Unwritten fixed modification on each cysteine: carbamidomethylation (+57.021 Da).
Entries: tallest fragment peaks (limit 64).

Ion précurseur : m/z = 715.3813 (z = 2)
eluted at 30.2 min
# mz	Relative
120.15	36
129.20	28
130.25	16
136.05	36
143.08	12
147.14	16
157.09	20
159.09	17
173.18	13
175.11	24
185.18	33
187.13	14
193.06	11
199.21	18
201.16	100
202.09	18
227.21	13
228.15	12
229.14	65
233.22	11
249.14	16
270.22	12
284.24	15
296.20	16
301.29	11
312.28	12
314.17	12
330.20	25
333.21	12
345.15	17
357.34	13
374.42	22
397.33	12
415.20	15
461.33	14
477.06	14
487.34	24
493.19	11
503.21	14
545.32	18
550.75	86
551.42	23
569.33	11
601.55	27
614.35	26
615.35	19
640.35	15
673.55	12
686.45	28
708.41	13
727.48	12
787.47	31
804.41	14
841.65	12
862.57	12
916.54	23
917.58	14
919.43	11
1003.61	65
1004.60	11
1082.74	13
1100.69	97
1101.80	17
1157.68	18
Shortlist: {"DLTPSETAQINLK": "very strong, 99%"}
Chemical formula: C61H104N16O23
Calculated monoisotopic mass: 1428.7460 Da
Share of listed intensity explained: 47%
Backbone bonds with an ion: 8 of 12
Fragment assignments: 129.20 [y1-H2O] | 147.14 [y1] | 201.16 [a2] | 229.14 [b2] | 312.28 [b3-H2O] | 330.20 [b3] | 487.34 [y4] | 550.75 [y10 2+] | 601.55 [y11 2+] | 686.45 [y6] | 787.47 [y7] | 916.54 [y8] | 917.58 [y8 iso1] | 1003.61 [y9] | 1004.60 [y9 iso1] | 1100.69 [y10] | 1101.80 [y10 iso1]

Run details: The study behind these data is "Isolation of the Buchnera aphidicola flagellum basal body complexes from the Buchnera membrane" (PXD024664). Organism: Buchnera aphidicola str. APS (Acyrthosiphon pisum). Experimental condition: strain: APS (symbiont of Acyrthosiphon pisum); material: Buchnera cells isolated from pea aphids; host: Acyrthosiphon pisum line LSR1, 4th instar. Peptides were produced with trypsin as the protease. The mass spectrometer used for acquisition was Orbitrap Fusion. Fragment tolerance: 0.5 m/z.